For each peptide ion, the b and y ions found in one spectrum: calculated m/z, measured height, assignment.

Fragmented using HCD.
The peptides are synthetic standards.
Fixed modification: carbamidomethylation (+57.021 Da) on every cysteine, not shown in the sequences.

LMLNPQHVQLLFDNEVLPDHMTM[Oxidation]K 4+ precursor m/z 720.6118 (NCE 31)
147.113 [60] [y1]
245.132 [709] [b2]
294.148 [40] [y2]
332.151 [40] [y5^2+]
358.216 [70] [b3]
363.181 [70] [y9^3+]
395.196 [80] [y3]
406.195 [70] [y10^3+]
438.191 [420] [y7^2+]
472.259 [70] [b4]
494.733 [160] [y8^2+]
526.236 [60] [y4]
531.282 [60] [b9^2+]
544.267 [60] [y9^2+]
587.824 [80] [b10^2+]
608.789 [10] [y10^2+]
644.366 [40] [b11^2+]
663.295 [170] [y5]
665.810 [60] [y11^2+]
723.324 [70] [y12^2+]
728.359 [30] [y18^3+]
775.413 [140] [b13^2+]
778.322 [50] [y6]
796.858 [60] [y13^2+]
803.396 [170] [y20^3+]
832.435 [40] [b14^2+]
834.429 [30] [b7]
841.410 [60] [y21^3+]
853.400 [40] [y14^2+]
875.375 [999] [y7]
879.105 [30] [y22^3+]
896.956 [70] [b15^2+]
909.942 [20] [y15^2+]
922.785 [20] [y23^3+]
933.497 [50] [b8]
973.971 [20] [y16^2+]
988.459 [350] [y8]
1023.505 [80] [y17^2+]
1061.556 [70] [b9]
1087.527 [130] [y9]
1092.035 [50] [y18^2+]
1174.640 [70] [b10]
1204.590 [40] [y20^2+]
1216.570 [40] [y10]
1287.724 [30] [b11]
1330.613 [30] [y11]
1445.640 [40] [y12]
1592.708 [30] [y13]

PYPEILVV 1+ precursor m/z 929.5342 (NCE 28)
261.123 [809] [b2]
330.239 [80] [y3]
358.176 [40] [b3]
487.219 [150] [b4]
600.303 [619] [b5]
669.418 [80] [y6]
713.387 [999] [b6]
812.455 [899] [b7]

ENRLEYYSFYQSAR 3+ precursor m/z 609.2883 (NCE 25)
175.119 [50] [y1]
231.127 [20] [y4^2+]
246.156 [50] [y2]
312.659 [190] [y5^2+]
321.664 [20] [b5^2+]
333.188 [300] [y3]
386.193 [120] [y6^2+]
400.194 [20] [b3]
403.196 [60] [b6^2+]
429.709 [70] [y7^2+]
461.247 [589] [y4]
484.727 [80] [b7^2+]
511.241 [60] [y8^2+]
513.278 [40] [b4]
528.243 [110] [b8^2+]
592.772 [60] [y9^2+]
601.777 [30] [b9^2+]
624.310 [999] [y5]
642.321 [210] [b5]
683.309 [10] [b10^2+]
771.378 [390] [y6]
805.384 [380] [b6]
858.410 [509] [y7]
968.447 [160] [b7]
1021.474 [100] [y8]
1055.479 [150] [b8]
1184.537 [40] [y9]
1202.548 [130] [b9]
1365.611 [10] [b10]

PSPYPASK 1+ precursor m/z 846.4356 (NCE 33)
185.092 [60] [b2]
234.145 [150] [y2]
282.145 [40] [b3]
305.182 [50] [y3]
402.235 [999] [y4]
445.208 [90] [b4]
542.261 [30] [b5]
565.298 [70] [y5]
613.298 [30] [b6]
662.351 [320] [y6]
700.330 [20] [b7]
749.383 [90] [y7]

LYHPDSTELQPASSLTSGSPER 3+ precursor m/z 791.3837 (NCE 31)
175.119 [80] [y1]
401.214 [110] [y3]
414.214 [240] [b3]
472.211 [80] [b8^2+]
488.246 [90] [y4]
511.266 [20] [b4]
528.753 [60] [b9^2+]
545.268 [290] [y5]
546.270 [70] [y11^2+]
592.783 [60] [b10^2+]
594.796 [280] [y12^2+]
626.293 [70] [b5]
632.300 [410] [y6]
641.309 [60] [b11^2+]
676.828 [30] [b12^2+]
713.325 [40] [b6]
733.348 [809] [y7]
814.373 [60] [b7]
846.432 [220] [y8]
933.464 [270] [y9]
943.416 [699] [b8]
1020.496 [460] [y10]
1056.500 [370] [b9]
1091.533 [150] [y11]
1184.558 [629] [b10]
1188.585 [999] [y12]
1352.648 [20] [b12]

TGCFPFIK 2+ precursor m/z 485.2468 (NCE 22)
147.113 [380] [y1]
159.076 [539] [b2]
260.197 [90] [y2]
319.107 [440] [b3]
406.212 [999] [y6^2+]
407.265 [70] [y3]
434.723 [150] [y7^2+]
466.175 [100] [b4]
504.318 [749] [y4]
563.228 [20] [b5]
651.386 [919] [y5]
710.297 [70] [b6]
811.417 [819] [y6]
823.381 [190] [b7]
868.439 [490] [y7]